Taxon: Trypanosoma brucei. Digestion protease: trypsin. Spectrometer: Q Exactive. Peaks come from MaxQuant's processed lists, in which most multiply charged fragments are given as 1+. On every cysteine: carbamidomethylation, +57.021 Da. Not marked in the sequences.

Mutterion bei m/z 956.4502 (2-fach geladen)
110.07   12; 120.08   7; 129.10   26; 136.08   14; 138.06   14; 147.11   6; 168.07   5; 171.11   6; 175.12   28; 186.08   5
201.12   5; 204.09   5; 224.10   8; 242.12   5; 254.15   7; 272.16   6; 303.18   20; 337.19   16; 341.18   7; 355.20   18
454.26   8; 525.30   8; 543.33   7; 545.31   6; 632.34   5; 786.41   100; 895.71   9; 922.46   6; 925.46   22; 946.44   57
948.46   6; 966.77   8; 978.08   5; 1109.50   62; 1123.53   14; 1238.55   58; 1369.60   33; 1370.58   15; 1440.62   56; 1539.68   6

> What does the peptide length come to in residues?
The peptide is 17 residues long.

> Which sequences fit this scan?
LGTTVAMEYCPGSLEQR
Estimated probability: 99%

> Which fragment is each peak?
immonium Y	136.08
b2	171.11
y1	175.12
int. TV	201.12
int. PGS-18	224.10
int. PGS	242.12
b3-18	254.15
b3	272.16
y2	303.18
b4-18	355.20
b5-18	454.26
b6-18	525.30
y4	545.31
y7	786.41
y8	946.44
y9	1109.50
y10	1238.55
y12	1440.62

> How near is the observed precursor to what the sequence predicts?
The error is -0.4 ppm, given a calculated m/z of 956.4506.

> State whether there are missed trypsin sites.
None were missed.